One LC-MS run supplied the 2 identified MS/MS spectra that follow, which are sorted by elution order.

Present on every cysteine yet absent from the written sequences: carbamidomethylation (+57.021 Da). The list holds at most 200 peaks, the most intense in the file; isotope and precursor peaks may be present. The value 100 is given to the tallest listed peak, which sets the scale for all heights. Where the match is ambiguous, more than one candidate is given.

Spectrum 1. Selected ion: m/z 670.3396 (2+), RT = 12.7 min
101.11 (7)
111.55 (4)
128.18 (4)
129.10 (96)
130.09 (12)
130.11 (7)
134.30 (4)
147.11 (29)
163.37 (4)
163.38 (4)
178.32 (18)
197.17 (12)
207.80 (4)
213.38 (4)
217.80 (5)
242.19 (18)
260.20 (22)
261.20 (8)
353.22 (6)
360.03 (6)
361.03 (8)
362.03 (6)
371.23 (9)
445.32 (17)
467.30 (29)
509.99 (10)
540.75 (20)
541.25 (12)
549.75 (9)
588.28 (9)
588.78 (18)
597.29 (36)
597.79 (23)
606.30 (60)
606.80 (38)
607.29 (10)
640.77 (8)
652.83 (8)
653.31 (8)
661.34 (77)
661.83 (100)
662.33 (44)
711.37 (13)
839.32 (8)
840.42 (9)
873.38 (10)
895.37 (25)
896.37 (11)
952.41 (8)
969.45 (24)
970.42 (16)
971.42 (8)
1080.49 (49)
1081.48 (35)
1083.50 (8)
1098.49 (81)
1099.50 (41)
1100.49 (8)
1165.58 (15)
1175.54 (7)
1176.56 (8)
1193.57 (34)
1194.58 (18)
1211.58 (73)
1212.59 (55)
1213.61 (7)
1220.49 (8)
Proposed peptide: KLEEEEDGKLK + a sodium ion in place of a proton (+21.982 Da) (site open)
Match probability: 0.90
Assignments: 101.11 = a1; 129.10 = y1-H2O; 130.09 = y1-NH3; 130.11 = y1-H2O iso1; 147.11 = y1; 242.19 = b2; 260.20 = y2; 261.20 = y2 iso1; 353.22 = b3-H2O; 371.23 = b3; 445.32 = y4; 540.75 = b9++; 541.25 = b9++ iso1; 549.75 = y9++; 588.28 = b10-H2O++; 597.29 = b10++; 597.79 = b10++ iso1; 606.30 = y10++; 606.80 = y10++ iso1; 661.34 = p-H2O++; 661.83 = p-NH3++; 662.33 = p-NH3++ iso1; 711.37 = y6; 840.42 = y7; 895.37 = b7; 896.37 = b7 iso1; 969.45 = y8; 1080.49 = b9; 1081.48 = b9 iso1; 1098.49 = y9; 1099.50 = y9 iso1; 1100.49 = y9 iso2; 1176.56 = b10-NH3; 1193.57 = b10; 1194.58 = b10 iso1; 1211.58 = y10; 1212.59 = y10 iso1

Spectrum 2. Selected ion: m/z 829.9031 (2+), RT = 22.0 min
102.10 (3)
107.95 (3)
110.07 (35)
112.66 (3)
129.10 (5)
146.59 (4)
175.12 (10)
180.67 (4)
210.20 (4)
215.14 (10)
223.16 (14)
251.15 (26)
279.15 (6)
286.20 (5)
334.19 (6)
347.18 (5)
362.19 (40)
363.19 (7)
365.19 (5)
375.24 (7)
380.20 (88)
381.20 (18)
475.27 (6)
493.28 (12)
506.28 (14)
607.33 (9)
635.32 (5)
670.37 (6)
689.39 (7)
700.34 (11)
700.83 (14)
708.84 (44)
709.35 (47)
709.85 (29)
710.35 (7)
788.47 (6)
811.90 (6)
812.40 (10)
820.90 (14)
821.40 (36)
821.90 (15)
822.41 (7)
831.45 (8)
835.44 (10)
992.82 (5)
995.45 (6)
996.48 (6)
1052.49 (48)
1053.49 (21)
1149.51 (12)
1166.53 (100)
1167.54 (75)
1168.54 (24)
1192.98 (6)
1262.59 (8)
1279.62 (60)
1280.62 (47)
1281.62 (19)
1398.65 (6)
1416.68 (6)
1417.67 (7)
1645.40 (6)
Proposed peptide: EIHLNGCSLEMLSR
Match probability: 0.99
Assignments: 110.07 = imm. H; 175.12 = y1; 215.14 = a2; 223.16 = internal IH-CO; 251.15 = internal IH; 362.19 = b3-H2O; 363.19 = b3-H2O iso1; 365.19 = internal HLN; 375.24 = y3; 380.20 = b3; 381.20 = b3 iso1; 475.27 = b4-H2O; 493.28 = b4; 506.28 = y4; 607.33 = b5; 635.32 = y5; 708.84 = y12++; 709.35 = y12++ iso1; 709.85 = y12++ iso2; 710.35 = y12++ iso3; 820.90 = p-H2O++; 821.40 = p-NH3++; 835.44 = y7; 1052.49 = y9; 1053.49 = y9 iso1; 1149.51 = y10-NH3; 1166.53 = y10; 1167.54 = y10 iso1; 1168.54 = y10 iso2; 1262.59 = y11-NH3; 1279.62 = y11; 1280.62 = y11 iso1; 1281.62 = y11 iso2; 1416.68 = y12; 1417.67 = y12 iso1

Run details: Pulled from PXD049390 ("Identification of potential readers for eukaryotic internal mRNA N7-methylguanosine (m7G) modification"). Organism of origin: Homo sapiens. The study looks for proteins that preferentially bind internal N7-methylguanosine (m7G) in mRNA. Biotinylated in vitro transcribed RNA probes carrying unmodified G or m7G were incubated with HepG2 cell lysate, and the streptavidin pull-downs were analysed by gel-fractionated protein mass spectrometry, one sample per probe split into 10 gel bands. Enzyme used for proteolysis: trypsin. Instrument | Orbitrap Fusion Lumos.